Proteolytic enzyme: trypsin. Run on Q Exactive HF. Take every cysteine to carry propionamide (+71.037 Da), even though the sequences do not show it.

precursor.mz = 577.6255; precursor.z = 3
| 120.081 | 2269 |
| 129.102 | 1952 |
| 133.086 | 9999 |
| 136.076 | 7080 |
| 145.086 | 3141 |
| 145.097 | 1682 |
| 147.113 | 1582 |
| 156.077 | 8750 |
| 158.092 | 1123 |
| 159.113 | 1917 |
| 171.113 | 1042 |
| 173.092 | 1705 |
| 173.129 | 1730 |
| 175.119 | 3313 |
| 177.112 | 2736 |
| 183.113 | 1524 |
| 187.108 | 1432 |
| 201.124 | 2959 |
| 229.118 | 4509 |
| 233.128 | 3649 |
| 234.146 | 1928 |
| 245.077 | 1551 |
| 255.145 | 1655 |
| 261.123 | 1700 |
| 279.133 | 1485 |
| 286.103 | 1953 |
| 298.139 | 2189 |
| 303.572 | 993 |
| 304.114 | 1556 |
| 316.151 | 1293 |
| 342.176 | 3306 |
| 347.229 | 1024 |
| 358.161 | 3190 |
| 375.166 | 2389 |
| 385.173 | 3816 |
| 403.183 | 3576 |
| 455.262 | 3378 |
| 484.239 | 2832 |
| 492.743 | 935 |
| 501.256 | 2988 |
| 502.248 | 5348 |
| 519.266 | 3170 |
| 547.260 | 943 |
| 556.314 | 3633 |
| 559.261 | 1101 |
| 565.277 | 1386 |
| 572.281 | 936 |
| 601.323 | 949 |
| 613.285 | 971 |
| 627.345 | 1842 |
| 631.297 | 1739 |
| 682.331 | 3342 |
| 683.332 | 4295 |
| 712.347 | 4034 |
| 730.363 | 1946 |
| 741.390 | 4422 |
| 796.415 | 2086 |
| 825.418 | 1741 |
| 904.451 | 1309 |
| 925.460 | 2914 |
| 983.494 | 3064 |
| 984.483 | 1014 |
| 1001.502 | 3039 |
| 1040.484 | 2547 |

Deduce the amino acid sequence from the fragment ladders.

Precursor: m/z 577.6255; charge: 3+; neutral mass: 1729.855 Da.

y-ion ladder, read starting at the C-terminus, from H2O plus a proton (19.018):
y1 156.077: +137.059 = H
y2 255.145: +99.068 = V
y3 342.176: +87.031 = S
y4 455.262: +113.086 = L/I
y5 556.314: +101.052 = T
y6 627.345: +71.031 = A
y7 741.390: +114.045 = N
y8 904.451: +163.061 = Y
y9 1001.502: +97.051 = P
MH+ exceeds the last y ion by 729.36, corresponding to a stretch of undetermined residues

b-ion ladder, read starting at the N-terminus, from a single proton (1.007):
b2 187.108: +186.101 = a gap (could be S + V, in either order)
b4 403.183: +216.075 = a gap (could be D + T, or E + S, in either order)
b5 502.248: +99.065 = V
b6 601.323: +99.075 = V
b7 730.363: +129.040 = E

Reading, N- to C-terminus: [186.101][216.075]VVEPYNATLSVH (unresolved stretches are given as masses). I and L are not distinguished.

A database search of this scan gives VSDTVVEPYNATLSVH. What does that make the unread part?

VS weighs 186.100, for the gap of 186.101.
DT weighs 216.075, for the gap of 216.075.
Its calculated mass is 1729.852 Da, and the precursor gives 1729.855.

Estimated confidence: near certain, 99%
Matched peaks: 156.077 y1 | 255.145 y2 | 342.176 y3 | 455.262 y4 | 556.314 y5 | 627.345 y6 | 741.390 y7 | 904.451 y8 | 1001.502 y9 | 501.256 y9^2+ | 187.108 b2 | 403.183 b4 | 502.248 b5 | 601.323 b6 | 730.363 b7 | 983.494 y9-H2O | 984.483 y9-NH3 | 492.743 y9-NH3^2+ | 385.173 b4-H2O | 484.239 b5-H2O | 712.347 b7-H2O | 159.113 a2 | 145.097 internal AT-CO | 173.092 internal AT | 173.129 internal TV-CO | 183.113 internal TV-H2O | 201.124 internal TV | 229.118 internal VE | 233.128 internal PY-CO | 261.123 internal PY | 286.103 internal SDT-H2O | 298.139 internal DTV-H2O | 304.114 internal SDT | 316.151 internal DTV | 375.166 internal PYN | 136.076 immonium Y